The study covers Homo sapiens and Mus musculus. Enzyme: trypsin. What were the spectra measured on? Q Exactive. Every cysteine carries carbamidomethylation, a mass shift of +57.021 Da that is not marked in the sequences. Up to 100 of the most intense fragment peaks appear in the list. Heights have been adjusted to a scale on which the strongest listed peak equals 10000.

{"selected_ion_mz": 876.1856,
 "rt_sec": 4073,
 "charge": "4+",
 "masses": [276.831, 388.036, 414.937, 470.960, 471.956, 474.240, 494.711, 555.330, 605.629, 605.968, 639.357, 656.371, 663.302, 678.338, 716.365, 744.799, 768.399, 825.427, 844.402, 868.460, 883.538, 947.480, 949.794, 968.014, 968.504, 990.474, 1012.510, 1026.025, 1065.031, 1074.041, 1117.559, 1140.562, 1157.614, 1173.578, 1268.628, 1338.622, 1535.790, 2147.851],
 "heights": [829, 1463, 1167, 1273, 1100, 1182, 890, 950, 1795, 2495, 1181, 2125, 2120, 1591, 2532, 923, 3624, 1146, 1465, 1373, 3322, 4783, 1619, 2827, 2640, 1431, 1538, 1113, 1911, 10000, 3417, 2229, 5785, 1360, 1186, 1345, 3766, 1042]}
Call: AKVQQTPDGSQQSPDGTQLPSGHPLPATSQGTASK
Reliability: strong
Formula: C146H237N45O55 | Precursor mass error: +0.0 ppm | Intensity explained: 65% | Measured neutral mass: 3500.713 Da | Order not shown by the fragments: A1-Q5, P7-D8, G9-S10, P14-D15, G16-L19, P20-H23, P24-L25, P26-T28, S29-K35
Peaks accounted for:
474.240  y10++
555.330  b5
639.357  b6-NH3
656.371  b6
678.338  y7
716.365  y22+++
768.399  y16++
868.460  b8
947.480  y10
968.014  y20++
1012.510  b10
1065.031  y22-H2O++
1074.041  y22++
1117.559  y23++
1140.562  b11
1157.614  y12
1268.628  b12
1338.622  b13-NH3
1535.790  y16